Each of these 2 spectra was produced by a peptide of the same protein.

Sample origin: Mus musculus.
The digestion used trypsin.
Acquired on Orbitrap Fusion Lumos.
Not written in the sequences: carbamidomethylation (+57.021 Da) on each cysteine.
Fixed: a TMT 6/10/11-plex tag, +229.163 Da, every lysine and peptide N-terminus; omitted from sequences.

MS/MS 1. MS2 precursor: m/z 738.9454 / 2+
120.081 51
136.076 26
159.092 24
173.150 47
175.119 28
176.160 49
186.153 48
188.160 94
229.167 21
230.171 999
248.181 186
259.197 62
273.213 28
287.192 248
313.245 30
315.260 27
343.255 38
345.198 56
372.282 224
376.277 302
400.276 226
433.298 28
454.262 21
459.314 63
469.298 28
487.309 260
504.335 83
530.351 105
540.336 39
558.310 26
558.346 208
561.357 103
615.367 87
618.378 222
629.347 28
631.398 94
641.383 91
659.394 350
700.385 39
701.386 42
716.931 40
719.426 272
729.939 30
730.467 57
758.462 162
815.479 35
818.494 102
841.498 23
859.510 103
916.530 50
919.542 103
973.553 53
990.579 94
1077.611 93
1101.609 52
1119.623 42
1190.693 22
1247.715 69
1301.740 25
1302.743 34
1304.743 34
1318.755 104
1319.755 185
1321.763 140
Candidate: GLSATVTGGQK
Estimated confidence: 99%
Ions assigned:
120.081 51 unassigned
136.076 26 unassigned
159.092 24 unassigned
173.150 47 unassigned
175.119 28 unassigned
176.160 49 unassigned
186.153 48 unassigned
188.160 94 unassigned
229.167 21 unassigned
230.171 999 tag ion
248.181 186 unassigned
259.197 62 a1
273.213 28 unassigned
287.192 248 b1
313.245 30 unassigned
315.260 27 unassigned
343.255 38 unassigned
345.198 56 unassigned
372.282 224 a2
376.277 302 y1
400.276 226 b2
433.298 28 unassigned
454.262 21 unassigned
459.314 63 a3
469.298 28 b3-18
487.309 260 b3
504.335 83 y2
530.351 105 a4
540.336 39 b4-18
558.310 26 unassigned
558.346 208 b4
561.357 103 y3
615.367 87 unassigned
618.378 222 y4
629.347 28 unassigned
631.398 94 a5
641.383 91 b5-18
659.394 350 b5
700.385 39 unassigned
701.386 42 unassigned
716.931 40 unassigned
719.426 272 y5
729.939 30 parent-18(2+)
730.467 57 a6
758.462 162 b6
815.479 35 unassigned
818.494 102 y6
841.498 23 b7-18
859.510 103 b7
916.530 50 b8
919.542 103 y7
973.553 53 b9
990.579 94 y8
1077.611 93 y9
1101.609 52 b10
1119.623 42 unassigned
1190.693 22 y10
1247.715 69 unassigned
1301.740 25 unassigned
1302.743 34 unassigned
1304.743 34 unassigned
1318.755 104 unassigned
1319.755 185 unassigned
1321.763 140 unassigned

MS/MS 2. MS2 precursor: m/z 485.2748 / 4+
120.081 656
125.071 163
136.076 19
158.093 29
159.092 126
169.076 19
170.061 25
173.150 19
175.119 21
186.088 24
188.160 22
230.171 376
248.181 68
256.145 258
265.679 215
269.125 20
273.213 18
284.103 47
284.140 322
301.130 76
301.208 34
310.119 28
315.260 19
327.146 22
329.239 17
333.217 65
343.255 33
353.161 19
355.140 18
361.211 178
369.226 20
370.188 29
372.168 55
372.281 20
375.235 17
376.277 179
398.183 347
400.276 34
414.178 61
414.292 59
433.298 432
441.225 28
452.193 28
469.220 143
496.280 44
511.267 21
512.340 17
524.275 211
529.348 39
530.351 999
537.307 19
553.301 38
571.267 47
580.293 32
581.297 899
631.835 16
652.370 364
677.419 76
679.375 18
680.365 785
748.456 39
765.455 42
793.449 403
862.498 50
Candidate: MYGVLPWNAFPGK
Estimated confidence: 99%
Ions assigned:
120.081 656 imm F
125.071 163 unassigned
136.076 19 imm Y
158.093 29 internal NA-28
159.092 126 imm W
169.076 19 unassigned
170.061 25 unassigned
173.150 19 unassigned
175.119 21 unassigned
186.088 24 internal NA
188.160 22 unassigned
230.171 376 tag ion
248.181 68 unassigned
256.145 258 internal PW-28
265.679 215 y3(2+)
269.125 20 unassigned
273.213 18 unassigned
284.103 47 unassigned
284.140 322 internal PW
301.130 76 internal WN
301.208 34 unassigned
310.119 28 unassigned
315.260 19 unassigned
327.146 22 unassigned
329.239 17 unassigned
333.217 65 a1
343.255 33 unassigned
353.161 19 unassigned
355.140 18 unassigned
361.211 178 b1
369.226 20 unassigned
370.188 29 unassigned
372.168 55 internal WNA
372.281 20 unassigned
375.235 17 unassigned
376.277 179 y1
398.183 347 internal PWN
400.276 34 unassigned
414.178 61 unassigned
414.292 59 unassigned
433.298 432 y2
441.225 28 unassigned
452.193 28 unassigned
469.220 143 internal PWNA
496.280 44 a2
511.267 21 internal LPWN
512.340 17 y3-18
524.275 211 b2
529.348 39 unassigned
530.351 999 y3
537.307 19 unassigned
553.301 38 a3
571.267 47 unassigned
580.293 32 unassigned
581.297 899 b3
631.835 16 unassigned
652.370 364 a4
677.419 76 y4
679.375 18 unassigned
680.365 785 b4
748.456 39 y5
765.455 42 a5
793.449 403 b5
862.498 50 y6

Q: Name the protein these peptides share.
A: Myelin proteolipid protein (Plp1, P60202).

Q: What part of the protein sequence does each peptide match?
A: GLSATVTGGQK (112-122), MYGVLPWNAFPGK (206-218).

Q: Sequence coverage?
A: 24 of the 277 residues, or 9%.